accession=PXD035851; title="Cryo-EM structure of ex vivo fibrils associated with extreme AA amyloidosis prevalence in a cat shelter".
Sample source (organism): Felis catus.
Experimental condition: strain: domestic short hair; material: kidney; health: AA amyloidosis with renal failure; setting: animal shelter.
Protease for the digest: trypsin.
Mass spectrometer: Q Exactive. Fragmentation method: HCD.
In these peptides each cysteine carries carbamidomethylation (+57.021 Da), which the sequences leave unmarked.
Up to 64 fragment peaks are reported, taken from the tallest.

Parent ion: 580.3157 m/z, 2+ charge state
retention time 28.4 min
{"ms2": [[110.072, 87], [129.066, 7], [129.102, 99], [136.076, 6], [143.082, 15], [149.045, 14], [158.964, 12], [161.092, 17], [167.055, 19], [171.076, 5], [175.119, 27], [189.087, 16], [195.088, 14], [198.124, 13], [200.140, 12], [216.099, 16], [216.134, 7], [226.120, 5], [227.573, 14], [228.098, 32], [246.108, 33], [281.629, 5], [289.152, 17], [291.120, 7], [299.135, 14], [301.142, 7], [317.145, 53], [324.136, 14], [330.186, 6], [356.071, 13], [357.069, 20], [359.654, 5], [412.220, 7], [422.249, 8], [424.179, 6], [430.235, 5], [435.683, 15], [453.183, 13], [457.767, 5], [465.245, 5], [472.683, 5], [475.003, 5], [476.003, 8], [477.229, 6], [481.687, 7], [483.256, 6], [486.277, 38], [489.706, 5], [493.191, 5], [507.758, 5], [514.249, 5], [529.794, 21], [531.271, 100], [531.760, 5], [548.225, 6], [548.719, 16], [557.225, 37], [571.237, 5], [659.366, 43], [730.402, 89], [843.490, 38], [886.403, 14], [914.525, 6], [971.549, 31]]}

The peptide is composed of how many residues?
Its length is 11 residues.

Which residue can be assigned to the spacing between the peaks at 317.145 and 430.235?
The residue matching the gap of 113.090 is leucine or isoleucine (L/I), residue mass 113.084.

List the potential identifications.
#1 TSGALAKPQMR (0.99)

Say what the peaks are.
175.119 [y1], 531.271 [y4], 659.366 [y5], 330.186 [y5²⁺], 730.402 [y6], 843.490 [y7], 422.249 [y7²⁺], 914.525 [y8], 457.767 [y8²⁺], 971.549 [y9], 486.277 [y9²⁺], 529.794 [y10²⁺], 189.087 [b2], 246.108 [b3], 317.145 [b4], 430.235 [b5], 514.249 [y4-NH3], 171.076 [b2-H2O], 228.098 [b3-H2O], 299.135 [b4-H2O], 412.220 [b5-H2O], 483.256 [b6-H2O], 161.092 [a2], 289.152 [a4], 129.066 [internal-GA], 198.124 [internal-PQ-CO], 200.140 [internal-AK], 216.099 [internal-SGA], 226.120 [internal-PQ]

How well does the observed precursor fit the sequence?
The expected m/z is 580.3162, making the error -0.9 ppm.

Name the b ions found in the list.
b2, b3, b4 and b5.

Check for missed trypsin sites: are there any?
It has none.